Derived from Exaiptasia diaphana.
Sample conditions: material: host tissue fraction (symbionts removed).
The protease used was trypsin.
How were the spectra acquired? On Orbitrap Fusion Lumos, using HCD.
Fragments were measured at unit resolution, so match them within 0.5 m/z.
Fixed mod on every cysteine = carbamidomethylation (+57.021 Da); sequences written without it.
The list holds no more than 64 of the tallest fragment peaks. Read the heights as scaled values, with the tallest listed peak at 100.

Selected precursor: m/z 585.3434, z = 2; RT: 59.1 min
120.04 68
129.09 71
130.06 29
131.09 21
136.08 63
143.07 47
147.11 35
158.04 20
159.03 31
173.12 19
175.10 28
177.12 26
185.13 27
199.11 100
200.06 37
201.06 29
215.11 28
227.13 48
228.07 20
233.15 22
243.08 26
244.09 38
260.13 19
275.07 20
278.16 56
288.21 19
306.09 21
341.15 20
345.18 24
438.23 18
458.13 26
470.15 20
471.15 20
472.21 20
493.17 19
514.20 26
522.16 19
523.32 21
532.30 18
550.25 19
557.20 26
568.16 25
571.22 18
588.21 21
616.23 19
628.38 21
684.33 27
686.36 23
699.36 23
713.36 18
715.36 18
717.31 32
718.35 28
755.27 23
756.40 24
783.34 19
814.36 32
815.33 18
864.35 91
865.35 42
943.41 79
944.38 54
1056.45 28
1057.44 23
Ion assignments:
- 147.11: y1
- 244.09: y2
- 345.18: y3
- 458.13: y4
- 571.22: y5
- 628.38: y6
- 699.36: y7
- 814.36: y8
- 943.41: y9
- 472.21: y9^2
- 1056.45: y10
- 227.13: b2
- 471.15: b4
- 129.09: y1-H2O
- 199.11: a2
- 514.20: a5
- 684.33: a7
- 815.33: y8+i
- 944.38: y9+i
- 1057.44: y10+i
ID: ILEDAGILTPK
P(correct): 0.99
Alternatives: none close
Formula: C53H92N12O17 | Calculated monoisotopic mass: 1168.6703 Da | Error: +1.6 ppm | Intensity explained: 37% | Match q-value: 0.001 | Measured neutral mass: 1168.672 Da